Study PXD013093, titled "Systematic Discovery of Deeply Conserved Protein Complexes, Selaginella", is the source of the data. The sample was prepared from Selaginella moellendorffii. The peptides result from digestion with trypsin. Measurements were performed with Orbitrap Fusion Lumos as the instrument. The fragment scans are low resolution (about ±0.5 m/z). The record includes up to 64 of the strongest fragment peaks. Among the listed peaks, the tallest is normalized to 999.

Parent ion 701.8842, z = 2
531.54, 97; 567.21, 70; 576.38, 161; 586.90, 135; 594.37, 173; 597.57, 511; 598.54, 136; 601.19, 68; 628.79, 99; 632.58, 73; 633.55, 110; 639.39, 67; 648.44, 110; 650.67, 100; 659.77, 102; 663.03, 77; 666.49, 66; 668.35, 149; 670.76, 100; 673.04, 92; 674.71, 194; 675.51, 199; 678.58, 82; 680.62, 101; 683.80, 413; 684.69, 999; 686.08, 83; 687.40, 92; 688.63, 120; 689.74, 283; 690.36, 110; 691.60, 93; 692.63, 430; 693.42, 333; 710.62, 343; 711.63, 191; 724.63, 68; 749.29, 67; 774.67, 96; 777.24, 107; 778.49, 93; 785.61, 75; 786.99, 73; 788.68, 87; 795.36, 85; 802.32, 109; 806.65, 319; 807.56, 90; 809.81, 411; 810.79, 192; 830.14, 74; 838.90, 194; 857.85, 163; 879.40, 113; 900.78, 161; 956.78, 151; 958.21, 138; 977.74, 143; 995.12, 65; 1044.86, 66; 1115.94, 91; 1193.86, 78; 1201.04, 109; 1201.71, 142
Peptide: DDESFVLPVLLR [firm, 99%]
Modifications: none
Calculated monoisotopic mass: 1401.7504 Da
Share of listed intensity explained: 26%
Backbone bonds with an ion: 4 of 11
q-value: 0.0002
Measured neutral mass: 1401.754 Da
Order not shown by the fragments: D1-S4, P8-R12
Assigned peaks:
m/z 576.38: b5-H2O
m/z 594.37: b5
m/z 597.57: y5
m/z 598.54: y5 M+1
m/z 710.62: y6
m/z 711.63: y6 M+1
m/z 806.65: b7
m/z 807.56: b7 M+1
m/z 809.81: y7
m/z 810.79: y7 M+1
m/z 956.78: y8